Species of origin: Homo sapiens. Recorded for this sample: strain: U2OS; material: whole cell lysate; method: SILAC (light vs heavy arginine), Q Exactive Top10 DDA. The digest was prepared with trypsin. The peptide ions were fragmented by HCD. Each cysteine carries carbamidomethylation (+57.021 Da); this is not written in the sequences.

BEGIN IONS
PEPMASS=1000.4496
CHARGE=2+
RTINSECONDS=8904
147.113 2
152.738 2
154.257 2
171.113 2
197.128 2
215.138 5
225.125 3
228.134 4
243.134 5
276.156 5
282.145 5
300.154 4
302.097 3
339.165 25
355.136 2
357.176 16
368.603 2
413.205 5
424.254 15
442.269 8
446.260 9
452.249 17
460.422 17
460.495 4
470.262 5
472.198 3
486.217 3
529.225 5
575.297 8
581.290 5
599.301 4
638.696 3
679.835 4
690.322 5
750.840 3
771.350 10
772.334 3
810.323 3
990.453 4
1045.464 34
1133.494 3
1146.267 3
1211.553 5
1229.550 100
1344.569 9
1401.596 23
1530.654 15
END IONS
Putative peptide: ELGGLEGDPSPEEDEGIQ(deam)K (confidence 99%)
PTMs: deamidation on Q18; Theoretical neutral mass: 1998.8906 Da; Precursor mass error: -3.0 ppm; Bonds covered: 13 of 18; Species: Homo sapiens; Residues whose order the peaks leave open: E1-L2, P9-S10, P11-E13, G16-I17
What each peak is: 1229.550 = y11, 1045.464 = y9, 339.165 = b4-H2O, 1401.596 = y13, 452.249 = b5-H2O, 357.176 = b4, 1530.654 = y14, 771.350 = b8, 1344.569 = y12, 446.260 = y4, 575.297 = y5, 215.138 = a2, 690.322 = y6, 1211.553 = y11-H2O, 243.134 = b2, 276.156 = y2, 581.290 = b6-H2O, 470.262 = b5, 282.145 = b3-H2O, 300.154 = b3, 599.301 = b6, 228.134 = internal-LGG, 302.097 = internal-EGD, 225.125 = b2-H2O, 171.113 = internal-LG, 147.113 = y1